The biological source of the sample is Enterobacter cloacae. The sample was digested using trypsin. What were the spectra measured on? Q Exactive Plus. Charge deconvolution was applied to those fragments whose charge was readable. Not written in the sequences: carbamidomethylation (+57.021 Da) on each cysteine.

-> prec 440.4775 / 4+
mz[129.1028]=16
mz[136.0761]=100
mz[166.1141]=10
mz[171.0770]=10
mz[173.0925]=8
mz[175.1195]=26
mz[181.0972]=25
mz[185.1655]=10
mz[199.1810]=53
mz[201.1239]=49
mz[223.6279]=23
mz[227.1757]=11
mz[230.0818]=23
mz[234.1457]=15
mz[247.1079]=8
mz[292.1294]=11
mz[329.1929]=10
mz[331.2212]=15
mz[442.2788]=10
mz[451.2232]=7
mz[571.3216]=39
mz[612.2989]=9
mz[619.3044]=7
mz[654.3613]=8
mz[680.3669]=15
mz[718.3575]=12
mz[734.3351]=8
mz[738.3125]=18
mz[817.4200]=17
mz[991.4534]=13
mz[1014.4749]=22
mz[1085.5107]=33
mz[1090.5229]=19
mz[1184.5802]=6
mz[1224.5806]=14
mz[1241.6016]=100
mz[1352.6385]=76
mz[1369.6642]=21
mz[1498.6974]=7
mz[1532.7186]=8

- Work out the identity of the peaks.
  y12 = 1241.60 | Imm-Y = 136.08 | y13-NH3 = 1352.64 | a2 = 199.18 | y10 = 1085.51 | y1 = 175.12 | y3 2+ = 223.63 | internal-GGD = 230.08 | y9 = 1014.47 | y13 = 1369.66 | y2 = 331.22 | y12-NH3 = 1224.58 | internal-YQ = 292.13 | b2 = 227.18 | y2 2+ = 166.11 | y12-H2O 2+ = 612.30 | y14 = 1532.72 | y11 = 1184.58

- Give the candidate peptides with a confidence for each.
  LIYQGVAHTTGGDDRR
Confidence in the match: 99%
Not ruled out: n/a